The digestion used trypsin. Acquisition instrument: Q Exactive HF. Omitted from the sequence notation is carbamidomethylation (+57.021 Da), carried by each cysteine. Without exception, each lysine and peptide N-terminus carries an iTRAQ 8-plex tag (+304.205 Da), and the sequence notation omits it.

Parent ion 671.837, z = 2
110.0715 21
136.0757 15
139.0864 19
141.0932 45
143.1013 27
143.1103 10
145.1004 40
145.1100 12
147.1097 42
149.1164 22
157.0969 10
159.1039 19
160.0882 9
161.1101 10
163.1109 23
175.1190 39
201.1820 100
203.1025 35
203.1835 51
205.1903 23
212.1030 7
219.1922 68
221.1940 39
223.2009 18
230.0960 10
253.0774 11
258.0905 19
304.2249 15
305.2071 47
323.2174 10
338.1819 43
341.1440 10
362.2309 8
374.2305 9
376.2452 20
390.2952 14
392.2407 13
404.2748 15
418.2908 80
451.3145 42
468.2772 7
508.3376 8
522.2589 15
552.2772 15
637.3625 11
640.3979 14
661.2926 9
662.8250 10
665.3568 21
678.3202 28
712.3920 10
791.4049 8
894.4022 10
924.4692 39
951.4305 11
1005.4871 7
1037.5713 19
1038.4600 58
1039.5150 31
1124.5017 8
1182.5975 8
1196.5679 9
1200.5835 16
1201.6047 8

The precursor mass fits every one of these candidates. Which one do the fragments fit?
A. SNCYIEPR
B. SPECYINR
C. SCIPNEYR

It's C: SCIPNEYR.

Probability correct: 98%
Marked peaks: Y immonium 136.0757, y1 175.1190, y2 338.1819, b1 392.2407, b2 552.2772, a3 637.3625, y5-NH3 661.2926, p-H2O++ 662.8250, b3 665.3568, y5 678.3202, y6 791.4049, y7 951.4305, b6 1005.4871